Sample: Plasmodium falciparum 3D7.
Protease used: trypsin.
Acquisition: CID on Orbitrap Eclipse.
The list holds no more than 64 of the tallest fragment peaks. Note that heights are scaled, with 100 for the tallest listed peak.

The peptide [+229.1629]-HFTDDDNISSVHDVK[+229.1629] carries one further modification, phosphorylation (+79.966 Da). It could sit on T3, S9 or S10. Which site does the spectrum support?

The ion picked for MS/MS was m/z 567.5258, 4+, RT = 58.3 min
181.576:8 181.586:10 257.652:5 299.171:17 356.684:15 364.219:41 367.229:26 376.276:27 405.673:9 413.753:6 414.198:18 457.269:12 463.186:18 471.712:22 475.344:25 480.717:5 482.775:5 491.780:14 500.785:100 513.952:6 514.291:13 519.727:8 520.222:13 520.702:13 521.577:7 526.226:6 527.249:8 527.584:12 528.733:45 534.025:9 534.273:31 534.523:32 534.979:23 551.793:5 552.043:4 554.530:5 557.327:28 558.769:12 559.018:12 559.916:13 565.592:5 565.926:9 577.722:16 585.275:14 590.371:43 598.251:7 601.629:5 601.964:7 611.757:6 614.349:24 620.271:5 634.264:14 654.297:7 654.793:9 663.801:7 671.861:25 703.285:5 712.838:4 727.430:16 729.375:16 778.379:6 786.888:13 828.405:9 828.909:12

The site of modification is T3; the peptide is [+229.1629]-HFT[+79.9663]DDDNISSVHDVK[+229.1629]. Ion(s) y7^2 at 500.785, y8^2 at 557.327 and y10^2 at 671.861: match for T3, no match for S9. Looking at y7^2 at 500.785, y8^2 at 557.327 and y10^2 at 671.861, the match is with T3, not with S10.

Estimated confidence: 0.99
Fragment assignments: 257.65 [b2^2], 299.17 [b3-H3PO4^2], 356.68 [b4-H3PO4^2], 364.22 [y4^2], 367.23 [b1], 376.28 [y1], 405.67 [b4^2], 413.75 [y5^2], 414.20 [b5-H3PO4^2], 457.27 [y6^2], 463.19 [b5^2], 471.71 [b6-H3PO4^2], 475.34 [y2], 491.78 [y7-H2O^2], 500.79 [y7^2], 520.70 [b6^2], 528.73 [b7-H3PO4^2], 557.33 [y8^2], 577.72 [b7^2], 590.37 [y3], 598.25 [b13^3], 614.35 [y9^2], 634.26 [b8^2], 671.86 [y10^2], 727.43 [y4], 729.38 [y11^2], 778.38 [y12-NH3^2], 786.89 [y12^2], 828.41 [y13-H3PO4^2], 828.91 [y13-H3PO4^2 isotope]